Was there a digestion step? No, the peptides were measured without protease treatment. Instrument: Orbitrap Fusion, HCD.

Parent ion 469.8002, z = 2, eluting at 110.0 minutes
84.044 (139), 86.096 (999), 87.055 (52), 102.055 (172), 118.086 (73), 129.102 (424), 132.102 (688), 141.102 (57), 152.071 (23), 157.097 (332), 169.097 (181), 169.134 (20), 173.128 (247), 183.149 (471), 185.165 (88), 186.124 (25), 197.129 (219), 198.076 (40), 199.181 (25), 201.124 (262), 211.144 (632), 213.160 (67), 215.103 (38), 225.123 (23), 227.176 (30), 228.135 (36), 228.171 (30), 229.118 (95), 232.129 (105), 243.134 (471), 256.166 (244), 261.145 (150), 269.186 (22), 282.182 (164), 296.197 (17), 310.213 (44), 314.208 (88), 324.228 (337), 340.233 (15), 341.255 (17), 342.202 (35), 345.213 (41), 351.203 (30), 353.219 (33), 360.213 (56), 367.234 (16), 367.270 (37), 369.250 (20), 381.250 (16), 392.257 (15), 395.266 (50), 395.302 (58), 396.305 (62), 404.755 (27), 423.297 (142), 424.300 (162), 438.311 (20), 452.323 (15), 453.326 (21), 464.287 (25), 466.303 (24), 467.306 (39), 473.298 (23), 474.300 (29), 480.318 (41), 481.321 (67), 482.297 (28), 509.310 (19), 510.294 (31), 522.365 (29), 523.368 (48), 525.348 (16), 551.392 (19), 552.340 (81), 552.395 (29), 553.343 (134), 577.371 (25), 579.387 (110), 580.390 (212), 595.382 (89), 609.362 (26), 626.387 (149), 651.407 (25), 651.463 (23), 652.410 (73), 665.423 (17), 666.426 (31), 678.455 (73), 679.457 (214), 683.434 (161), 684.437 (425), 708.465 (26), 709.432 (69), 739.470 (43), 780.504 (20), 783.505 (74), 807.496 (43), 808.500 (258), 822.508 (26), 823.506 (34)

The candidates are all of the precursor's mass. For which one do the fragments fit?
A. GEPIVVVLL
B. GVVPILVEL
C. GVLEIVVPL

B fits best. b and y ions with a match: 2 for A, 12 for B and 3 for C.

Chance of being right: 99%
Labelled peaks:
  84.044 imm E-H2O
  86.096 imm L/I
  102.055 imm E
  129.102 a2
  132.102 y1
  157.097 b2
  228.171 a3
  243.134 y2-H2O
  256.166 b3
  261.145 y2
  296.197 int VVP
  310.213 int VPI
  324.228 int PIL
  342.202 y3-H2O
  353.219 b4
  360.213 y3
  423.297 int VPIL
  466.303 b5
  473.298 y4
  551.392 a6
  552.340 int PILVE
  579.387 b6
  665.423 y6-H2O
  678.455 b7
  683.434 y6
  807.496 b8